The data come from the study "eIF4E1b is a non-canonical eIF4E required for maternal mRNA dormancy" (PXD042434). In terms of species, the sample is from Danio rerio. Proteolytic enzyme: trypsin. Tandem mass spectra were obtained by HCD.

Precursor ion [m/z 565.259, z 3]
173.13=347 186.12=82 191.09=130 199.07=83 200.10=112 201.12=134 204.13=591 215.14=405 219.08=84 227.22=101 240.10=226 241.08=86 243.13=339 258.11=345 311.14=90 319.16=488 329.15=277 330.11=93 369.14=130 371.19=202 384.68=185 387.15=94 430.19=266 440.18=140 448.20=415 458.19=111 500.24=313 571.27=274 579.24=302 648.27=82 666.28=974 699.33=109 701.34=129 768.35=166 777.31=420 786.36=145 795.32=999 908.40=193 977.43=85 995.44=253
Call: IEQEAQSLESMEDGK (prob. 99%)
Formula: C68H112N18O30S
Monoisotopic mass: 1692.7512 Da
Share of listed intensity explained: 92%
Bond coverage: 12 of 14
Species: Danio rerio
Neutral mass: 1692.755 Da
Marked peaks: y2 at 204.13 | y3 at 319.16 | y4 at 448.20 | y5 at 579.24 | y6 at 666.28 | y7 at 795.32 | y8 at 908.40 | y9 at 995.44 | b2 at 243.13 | b3 at 371.19 | b4 at 500.24 | b5 at 571.27 | b6 at 699.33 | b7 at 786.36 | y2-H2O at 186.12 | y4-H2O at 430.19 | y6-H2O at 648.27 | y7-H2O at 777.31 | y9-H2O at 977.43 | b7-H2O at 768.35 | a2 at 215.14 | int SL-CO at 173.13 | int SM-CO at 191.09 | int AQ at 200.10 | int SL at 201.12 | int SM at 219.08 | int EQ-H2O at 240.10 | int EQ at 258.11 | int QEA-H2O at 311.14 | int QEA at 329.15 | int EQE-H2O at 369.14 | int EQE at 387.15 | int EQEA at 458.19